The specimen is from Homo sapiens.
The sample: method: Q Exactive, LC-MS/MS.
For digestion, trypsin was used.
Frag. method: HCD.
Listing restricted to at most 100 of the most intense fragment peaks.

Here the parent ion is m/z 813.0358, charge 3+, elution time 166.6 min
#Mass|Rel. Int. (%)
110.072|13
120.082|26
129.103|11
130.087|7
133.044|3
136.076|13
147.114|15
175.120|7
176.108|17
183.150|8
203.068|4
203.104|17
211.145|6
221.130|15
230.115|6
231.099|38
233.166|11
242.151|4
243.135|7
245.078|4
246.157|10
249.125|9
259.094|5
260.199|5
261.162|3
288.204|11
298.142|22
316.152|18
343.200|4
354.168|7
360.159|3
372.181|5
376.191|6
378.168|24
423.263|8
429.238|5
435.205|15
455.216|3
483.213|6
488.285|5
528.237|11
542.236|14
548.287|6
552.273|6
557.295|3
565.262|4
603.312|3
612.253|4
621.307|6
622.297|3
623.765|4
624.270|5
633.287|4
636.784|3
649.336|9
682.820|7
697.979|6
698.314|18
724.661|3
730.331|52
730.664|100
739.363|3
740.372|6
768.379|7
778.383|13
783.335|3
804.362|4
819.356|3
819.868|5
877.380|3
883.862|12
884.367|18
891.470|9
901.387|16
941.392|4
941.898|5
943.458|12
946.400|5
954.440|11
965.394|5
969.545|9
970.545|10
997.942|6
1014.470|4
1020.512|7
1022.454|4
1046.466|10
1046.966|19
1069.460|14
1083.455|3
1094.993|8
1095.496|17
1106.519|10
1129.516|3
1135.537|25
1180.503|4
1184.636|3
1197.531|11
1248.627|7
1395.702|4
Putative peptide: FTPPLEDSC[Carbamidomethyl]FHYGFN[Deamidated]SNYLK
ID confidence: 55%
Other possibilities: FTPPLEDSC[Carbamidomethyl]FHYGFNSN[Deamidated]YLK (45%)
Localization is not certain.
Source protein: Epoxide hydrolase 1 (EPHX1, P07099)
Taxon: Homo sapiens
Fragment ions (first sequence):
y1+: 147.114
y2+: 260.199
y3+: 423.263
y6+: 739.363
y8+: 943.458
y9+: 1106.519
y10++: 622.297
y13++: 819.356
y15++: 941.392
y16++: 997.942
y17++: 1046.466
y17+++: 697.979
y18++: 1094.993
y18+++: 730.331
b2+: 249.125
y1-H2O+: 129.103
y1-NH3+: 130.087
y7-NH3++: 435.205
b16-H2O++: 941.898
a2+: 221.130
imm. H: 110.072
imm. F: 120.082
imm. C(cam): 133.044
imm. Y: 136.076
y18+++ iso1: 730.664
y17++ iso1: 1046.966
y18++ iso1: 1095.496